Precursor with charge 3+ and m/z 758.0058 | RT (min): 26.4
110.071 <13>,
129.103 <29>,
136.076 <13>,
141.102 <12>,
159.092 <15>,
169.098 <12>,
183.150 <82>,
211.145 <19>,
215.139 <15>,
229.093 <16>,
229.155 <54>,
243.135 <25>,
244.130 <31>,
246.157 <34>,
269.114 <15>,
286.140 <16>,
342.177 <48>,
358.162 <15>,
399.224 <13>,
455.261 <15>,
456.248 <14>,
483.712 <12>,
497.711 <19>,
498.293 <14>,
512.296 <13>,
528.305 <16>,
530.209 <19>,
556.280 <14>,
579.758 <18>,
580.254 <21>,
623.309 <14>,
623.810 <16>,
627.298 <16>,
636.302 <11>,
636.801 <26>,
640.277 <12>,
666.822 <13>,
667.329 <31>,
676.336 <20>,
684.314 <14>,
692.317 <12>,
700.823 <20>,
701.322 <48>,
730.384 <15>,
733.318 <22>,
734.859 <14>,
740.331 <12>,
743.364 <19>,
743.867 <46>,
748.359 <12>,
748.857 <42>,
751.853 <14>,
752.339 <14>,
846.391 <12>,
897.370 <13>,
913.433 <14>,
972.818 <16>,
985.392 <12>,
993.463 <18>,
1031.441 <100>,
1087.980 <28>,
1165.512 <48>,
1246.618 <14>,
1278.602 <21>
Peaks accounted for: y2 +AR 246.16; y6 733.32; y7 +I 846.39; y8 +F 993.46; y10 +GD 1165.51; y11 +L 1278.60; y13^2 +SH 751.85; y18^2 1031.44; y19^2 +I 1087.98; b2 +PI 211.15; b9^2 497.71; b12^2 +LGD 640.28; a2 183.15; precursor-NH3^3 752.34; internal LGD 286.14; internal IED 358.16; imm. H 110.07
First choice: PIGEEEDSHLGDFIEDQDAR
Assignment confidence: 0.90
Modifications: none
Formula: C95H142N26O39
Bond coverage: 9 of 19
Neutral mass: 2270.996 Da

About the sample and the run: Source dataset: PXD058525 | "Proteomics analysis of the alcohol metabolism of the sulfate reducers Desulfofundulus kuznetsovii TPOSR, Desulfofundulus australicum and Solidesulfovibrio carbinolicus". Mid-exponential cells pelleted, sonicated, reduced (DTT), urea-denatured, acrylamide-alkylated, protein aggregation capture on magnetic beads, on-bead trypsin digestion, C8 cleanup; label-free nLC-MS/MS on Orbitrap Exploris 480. Sample details: organism: Desulfofundulus kuznetsovii; strain: TPOSR; material: cells; genotype: wild type; treatment: electron donor: lactate (control); dose: 20 mM; time: mid-exponential phase; setting: 55 °C. Cleavage enzyme: trypsin. For these measurements the instrument was Orbitrap Exploris 480 and fragmentation was done by HCD.